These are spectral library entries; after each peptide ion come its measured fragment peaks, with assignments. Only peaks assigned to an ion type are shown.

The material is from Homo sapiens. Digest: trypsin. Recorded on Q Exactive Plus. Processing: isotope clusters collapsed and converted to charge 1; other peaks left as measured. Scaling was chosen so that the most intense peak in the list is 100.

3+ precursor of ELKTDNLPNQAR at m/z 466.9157
175.119 4 y1
212.103 2 int. PN
215.139 2 a2
230.077 2 int. DN
246.156 2 y2
284.645 2 y5-NH3++
374.215 3 y3
459.220 1 int. KTDN
488.257 12 y4
568.286 6 y5-NH3
585.310 100 y5
683.333 12 b6-H2O
701.346 17 b6
797.406 1 b7-NH3
814.430 2 b7
Estimated probability: 99%